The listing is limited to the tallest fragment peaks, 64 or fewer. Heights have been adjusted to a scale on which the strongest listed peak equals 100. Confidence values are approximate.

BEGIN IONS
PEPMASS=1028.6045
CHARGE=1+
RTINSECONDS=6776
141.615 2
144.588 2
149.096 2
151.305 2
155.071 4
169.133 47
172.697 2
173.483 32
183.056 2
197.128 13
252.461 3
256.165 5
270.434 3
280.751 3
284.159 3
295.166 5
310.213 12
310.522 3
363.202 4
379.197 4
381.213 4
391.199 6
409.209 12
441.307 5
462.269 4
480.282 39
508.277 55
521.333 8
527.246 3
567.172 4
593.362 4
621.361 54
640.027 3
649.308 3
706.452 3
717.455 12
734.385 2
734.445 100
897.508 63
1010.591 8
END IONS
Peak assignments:
m/z 295.166: y2 +YL
m/z 521.333: y4 +LL
m/z 717.455: y6 +PV
m/z 409.209: b4
m/z 508.277: b5 +V
m/z 621.361: b6 +L
m/z 734.445: b7 +L
m/z 897.508: b8 +Y
m/z 391.199: b4-H2O
m/z 197.128: a2
m/z 284.159: a3
m/z 381.213: a4
m/z 480.282: a5
m/z 593.362: a6
m/z 706.452: a7
m/z 1010.591: precursor-H2O
m/z 310.213: internal PVL
Rank 1: [Gln->pyro-Glu]-QLSPVLLYL - almost certain
Mods: cyclisation to pyroglutamate on the N-terminus; Theoretical neutral mass: 1027.5954 Da; Mass error: +1.8 ppm; Matched intensity: 74%; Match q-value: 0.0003; From protein: Testis-expressed protein 10 (TEX10, Q9NXF1)

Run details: The material is from Homo sapiens. Protease: none. The fragmentation method was HCD, and the measurements were made on Orbitrap Fusion.